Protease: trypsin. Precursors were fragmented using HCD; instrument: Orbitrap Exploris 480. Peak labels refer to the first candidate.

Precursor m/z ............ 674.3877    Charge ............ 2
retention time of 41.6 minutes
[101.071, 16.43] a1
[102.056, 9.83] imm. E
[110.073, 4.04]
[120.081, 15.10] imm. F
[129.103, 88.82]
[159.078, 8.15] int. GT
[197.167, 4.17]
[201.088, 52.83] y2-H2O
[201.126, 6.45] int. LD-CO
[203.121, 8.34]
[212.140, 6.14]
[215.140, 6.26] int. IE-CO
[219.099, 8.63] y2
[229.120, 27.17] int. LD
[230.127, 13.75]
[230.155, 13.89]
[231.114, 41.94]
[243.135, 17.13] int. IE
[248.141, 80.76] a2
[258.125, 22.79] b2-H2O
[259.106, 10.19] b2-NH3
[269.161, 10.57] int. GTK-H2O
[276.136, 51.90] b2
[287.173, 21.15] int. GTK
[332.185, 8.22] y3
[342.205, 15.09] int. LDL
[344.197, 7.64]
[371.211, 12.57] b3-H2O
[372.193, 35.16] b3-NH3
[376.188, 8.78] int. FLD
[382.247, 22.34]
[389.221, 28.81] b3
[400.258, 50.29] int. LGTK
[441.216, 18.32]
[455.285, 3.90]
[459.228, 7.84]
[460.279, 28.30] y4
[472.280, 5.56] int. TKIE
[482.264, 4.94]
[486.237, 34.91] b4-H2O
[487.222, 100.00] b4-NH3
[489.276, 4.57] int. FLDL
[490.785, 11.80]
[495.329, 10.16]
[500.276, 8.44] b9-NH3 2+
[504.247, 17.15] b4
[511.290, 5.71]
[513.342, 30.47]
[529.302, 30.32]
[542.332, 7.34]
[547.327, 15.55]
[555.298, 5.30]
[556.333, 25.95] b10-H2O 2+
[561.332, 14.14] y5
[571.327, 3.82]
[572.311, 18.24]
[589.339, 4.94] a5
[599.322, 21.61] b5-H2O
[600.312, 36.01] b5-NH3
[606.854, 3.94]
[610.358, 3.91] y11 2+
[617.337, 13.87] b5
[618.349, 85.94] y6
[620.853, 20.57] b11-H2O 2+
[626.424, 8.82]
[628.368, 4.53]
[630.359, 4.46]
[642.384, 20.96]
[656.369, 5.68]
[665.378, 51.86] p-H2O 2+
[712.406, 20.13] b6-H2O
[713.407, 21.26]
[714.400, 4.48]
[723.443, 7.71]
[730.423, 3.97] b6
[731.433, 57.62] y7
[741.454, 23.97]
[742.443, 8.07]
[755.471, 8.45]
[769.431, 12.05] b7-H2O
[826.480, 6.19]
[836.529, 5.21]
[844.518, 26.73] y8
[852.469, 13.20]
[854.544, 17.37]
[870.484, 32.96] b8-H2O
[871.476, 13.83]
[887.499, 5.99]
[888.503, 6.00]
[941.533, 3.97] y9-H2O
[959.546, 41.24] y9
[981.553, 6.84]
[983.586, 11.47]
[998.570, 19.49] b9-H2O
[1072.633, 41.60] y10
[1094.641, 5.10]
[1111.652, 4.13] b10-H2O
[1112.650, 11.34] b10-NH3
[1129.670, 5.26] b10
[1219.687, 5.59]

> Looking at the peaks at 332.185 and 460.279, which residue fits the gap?
It works out to 128.094, which fits lysine (K) (residue mass 128.095).

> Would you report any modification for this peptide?
No, none to report.

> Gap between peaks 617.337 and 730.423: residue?
Observed difference: 113.086. Matching residue: leucine or isoleucine (L/I). Residue mass: 113.084.

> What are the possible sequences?
QFLDLLGTKIEA, very high